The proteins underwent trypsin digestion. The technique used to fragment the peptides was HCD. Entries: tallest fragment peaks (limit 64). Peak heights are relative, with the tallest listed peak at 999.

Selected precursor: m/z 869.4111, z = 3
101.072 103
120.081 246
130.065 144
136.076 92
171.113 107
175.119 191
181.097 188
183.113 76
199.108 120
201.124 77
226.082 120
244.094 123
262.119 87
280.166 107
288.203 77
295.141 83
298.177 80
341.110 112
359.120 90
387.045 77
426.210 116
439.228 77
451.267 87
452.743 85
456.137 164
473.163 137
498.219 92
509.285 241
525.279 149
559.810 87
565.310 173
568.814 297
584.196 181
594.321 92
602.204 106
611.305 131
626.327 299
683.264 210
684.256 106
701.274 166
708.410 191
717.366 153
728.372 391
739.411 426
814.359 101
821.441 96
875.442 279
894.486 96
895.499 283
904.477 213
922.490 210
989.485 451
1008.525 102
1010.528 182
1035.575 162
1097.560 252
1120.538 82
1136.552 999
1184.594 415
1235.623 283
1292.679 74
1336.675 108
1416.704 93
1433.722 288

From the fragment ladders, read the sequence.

Precursor neutral mass is 2605.211 Da (m/z 869.4111, charge state 3+).

y ladder, read from the C-terminal end, beginning with water plus a proton (19.018):
y1 175.119: +156.101 = R
y2 288.203: +113.084 = L/I
y3 451.267: +163.064 = Y
y4 565.310: +114.043 = N
y5 728.372: +163.062 = Y
y6 875.442: +147.070 = F
y7 989.485: +114.043 = N
y8 1136.552: +147.067 = F
y9 1235.623: +99.071 = V
y10 1336.675: +101.052 = T
y11 1433.722: +97.047 = P
Final y -> MH+: 1172.50 = an unread stretch

Reading the b ions from the N-terminus, with a proton (1.007) as the start:
b2 244.094: +243.087 = a gap consistent with D + Q, or E + N, or G + W
b3 359.120: +115.026 = D
b5 602.204: +243.084 = a gap consistent with D + Q, or E + N, or G + W
b6 701.274: +99.070 = V
b7 814.359: +113.085 = L/I

Across the two ladders, b 814.359 to the complement of y 1433.722: 359.15 = an unread stretch

What the steps support is [243.087]D[243.084]VL[359.15]PTVFNFYNYLR; they leave the rest open. L is written for L/I.

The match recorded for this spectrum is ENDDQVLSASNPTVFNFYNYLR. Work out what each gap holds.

Gap 243.087 -> EN (243.086)
Gap 243.084 -> DQ (243.086)
Gap 359.15 -> SASN (359.144)
The whole peptide comes to 2605.208 Da, against 2605.211 measured.

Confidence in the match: 99%
Fragment matches: 101.072 imm Q, 120.081 imm F, 136.076 imm Y, 171.113 internal PT-CO, 175.119 y1, 181.097 internal PT-H2O, 183.113 internal LS-H2O, 199.108 internal PT, 201.124 internal LS, 226.082 b2-H2O, 244.094 b2, 262.119 internal FN, 280.166 internal PTV-H2O, 288.203 y2, 298.177 internal PTV, 341.110 b3-H2O, 359.120 b3, 451.267 y3, 456.137 b4-H2O, 473.163 internal NDDQ, 565.310 y4, 584.196 b5-H2O, 602.204 b5, 683.264 b6-H2O, 701.274 b6, 717.366 y11++, 728.372 y5, 814.359 b7, 875.442 y6, 989.485 y7, 1136.552 y8, 1235.623 y9, 1336.675 y10, 1416.704 y11-NH3, 1433.722 y11